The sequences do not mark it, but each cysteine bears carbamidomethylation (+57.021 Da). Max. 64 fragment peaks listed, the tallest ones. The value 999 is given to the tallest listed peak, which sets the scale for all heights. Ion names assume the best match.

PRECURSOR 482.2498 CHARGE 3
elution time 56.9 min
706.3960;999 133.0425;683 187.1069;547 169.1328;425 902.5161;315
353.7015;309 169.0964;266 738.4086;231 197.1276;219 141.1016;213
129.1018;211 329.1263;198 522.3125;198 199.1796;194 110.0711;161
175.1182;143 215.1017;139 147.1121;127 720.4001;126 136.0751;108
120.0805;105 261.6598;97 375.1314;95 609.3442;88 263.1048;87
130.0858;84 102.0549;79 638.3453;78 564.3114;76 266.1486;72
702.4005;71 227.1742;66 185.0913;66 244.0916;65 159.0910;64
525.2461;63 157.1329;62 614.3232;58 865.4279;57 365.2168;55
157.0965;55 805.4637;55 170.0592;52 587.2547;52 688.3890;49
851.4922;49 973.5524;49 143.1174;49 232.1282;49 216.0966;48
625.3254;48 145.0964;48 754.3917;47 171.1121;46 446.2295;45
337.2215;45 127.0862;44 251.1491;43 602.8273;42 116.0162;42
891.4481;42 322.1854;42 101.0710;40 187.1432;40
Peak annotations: 110.0711 (imm(H)), 133.0425 (imm(C(cam))), 175.1182 (y1), 187.1069 (a2), 215.1017 (b2), 261.6598 (y4++), 266.1486 (int PAP), 329.1263 (int CPA), 353.7015 (y6++), 365.2168 (int PAPV), 375.1314 (b3), 522.3125 (y4), 609.3442 (y5), 688.3890 (y6-H2O), 706.3960 (y6), 805.4637 (y7), 902.5161 (y8), 973.5524 (y9)
Peptide call: DVCPAPVPSPHLR (0.99)
PTMs: only the fixed ones; Molecular formula: C63H101N19O18S; Precursor mass error: -1.2 ppm; Protein: Adipose secreted signaling protein (ADISSP, A0A671TUW4); Position in protein: 78-90; Observed mass: 1443.728 Da

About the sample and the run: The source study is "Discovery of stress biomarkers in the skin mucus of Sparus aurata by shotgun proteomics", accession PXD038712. The sample is from Sparus aurata. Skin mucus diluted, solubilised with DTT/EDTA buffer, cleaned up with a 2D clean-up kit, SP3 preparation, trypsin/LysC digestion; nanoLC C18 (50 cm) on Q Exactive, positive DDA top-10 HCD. The enzyme used for digestion was trypsin. Which instrument? Q Exactive.